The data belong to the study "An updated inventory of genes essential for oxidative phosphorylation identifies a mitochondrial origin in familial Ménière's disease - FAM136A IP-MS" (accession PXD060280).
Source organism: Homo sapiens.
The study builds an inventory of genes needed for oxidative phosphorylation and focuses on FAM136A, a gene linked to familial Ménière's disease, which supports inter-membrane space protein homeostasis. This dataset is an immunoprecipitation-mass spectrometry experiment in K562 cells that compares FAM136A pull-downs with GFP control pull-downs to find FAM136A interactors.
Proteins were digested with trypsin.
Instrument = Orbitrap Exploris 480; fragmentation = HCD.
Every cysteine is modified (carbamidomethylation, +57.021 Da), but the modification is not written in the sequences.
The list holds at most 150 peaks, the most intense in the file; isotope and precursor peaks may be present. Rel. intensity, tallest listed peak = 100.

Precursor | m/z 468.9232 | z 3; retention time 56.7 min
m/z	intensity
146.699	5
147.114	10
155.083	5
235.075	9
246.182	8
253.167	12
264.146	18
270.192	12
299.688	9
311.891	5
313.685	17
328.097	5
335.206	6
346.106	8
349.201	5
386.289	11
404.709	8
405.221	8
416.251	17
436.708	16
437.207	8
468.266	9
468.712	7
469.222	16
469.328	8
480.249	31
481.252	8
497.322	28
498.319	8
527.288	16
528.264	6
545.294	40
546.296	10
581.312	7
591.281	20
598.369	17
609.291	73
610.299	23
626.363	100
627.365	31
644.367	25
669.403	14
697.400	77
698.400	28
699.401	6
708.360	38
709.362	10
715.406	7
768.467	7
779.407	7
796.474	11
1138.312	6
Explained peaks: 147.114 -> y(1), 246.182 -> y(2), 480.249 -> y(4), 609.291 -> y(5), 708.360 -> y(6), 779.407 -> y(7), 270.192 -> b(2), 497.322 -> b(4), 626.363 -> b(5), 313.685 -> b(5)(2+), 697.400 -> b(6), 349.201 -> b(6)(2+), 796.474 -> b(7), 416.251 -> y(4)-CH4SO, 545.294 -> y(5)-CH4SO, 591.281 -> y(5)-H2O, 253.167 -> b(2)-NH3, 469.328 -> a(4), 598.369 -> a(5), 669.403 -> a(6), 235.075 -> int. SM[+15.9949], 481.252 -> y(4) iso1, 546.296 -> y(5)-CH4SO iso1, 610.299 -> y(5) iso1, 627.365 -> b(5) iso1, 698.400 -> b(6) iso1, 699.401 -> b(6) iso2, 709.362 -> y(6) iso1
Proposed sequence: LRVQEAVESM[+15.9949]VK 0.99
Mods: oxidation on M10 | Chemical formula: C59H105N17O20S | Precursor mass error: +2.5 ppm | Measured neutral mass: 1403.748 Da | Specificity: one end was not made by the enzyme | Order taken from the database: L1-R2, V3-Q4, S9-M10